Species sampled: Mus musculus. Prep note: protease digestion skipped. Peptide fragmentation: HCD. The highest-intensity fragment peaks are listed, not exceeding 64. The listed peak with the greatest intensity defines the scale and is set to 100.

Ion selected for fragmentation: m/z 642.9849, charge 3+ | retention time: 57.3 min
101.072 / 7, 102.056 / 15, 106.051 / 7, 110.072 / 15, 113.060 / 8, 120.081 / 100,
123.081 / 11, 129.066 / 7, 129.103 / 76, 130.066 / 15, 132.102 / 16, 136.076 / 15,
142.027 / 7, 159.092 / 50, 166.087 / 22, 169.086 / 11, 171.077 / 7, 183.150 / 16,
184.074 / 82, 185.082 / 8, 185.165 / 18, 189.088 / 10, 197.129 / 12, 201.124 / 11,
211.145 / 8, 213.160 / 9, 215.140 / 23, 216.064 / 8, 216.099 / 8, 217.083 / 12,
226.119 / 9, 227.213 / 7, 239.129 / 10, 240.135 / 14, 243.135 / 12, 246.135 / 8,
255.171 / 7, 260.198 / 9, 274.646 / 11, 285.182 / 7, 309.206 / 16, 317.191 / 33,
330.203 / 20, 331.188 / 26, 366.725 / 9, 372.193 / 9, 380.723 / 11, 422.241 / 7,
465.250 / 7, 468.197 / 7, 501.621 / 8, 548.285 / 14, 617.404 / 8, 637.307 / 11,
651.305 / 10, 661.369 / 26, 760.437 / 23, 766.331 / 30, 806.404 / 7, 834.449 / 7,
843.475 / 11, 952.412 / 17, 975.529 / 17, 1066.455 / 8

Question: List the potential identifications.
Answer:
* PIEHGIITNWDDM(ox)EKI (prob. 99%)

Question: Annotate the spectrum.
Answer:
  102.056 Imm-E
  110.072 Imm-H
  132.102 y1
  159.092 Imm-W
  183.150 a2
  211.145 b2
  239.129 b4^2
  260.198 y2
  380.723 b7^2
  422.241 b8-H2O^2
  468.197 y7-NH3^2
  637.307 prec-NH3^3
  651.305 y5
  760.437 b7
  766.331 y6
  843.475 b8-H2O
  952.412 y7
  975.529 b9
  1066.455 y8

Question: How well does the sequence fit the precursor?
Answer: Taking 642.9804 as the calculated m/z, the error equals +7.0 ppm.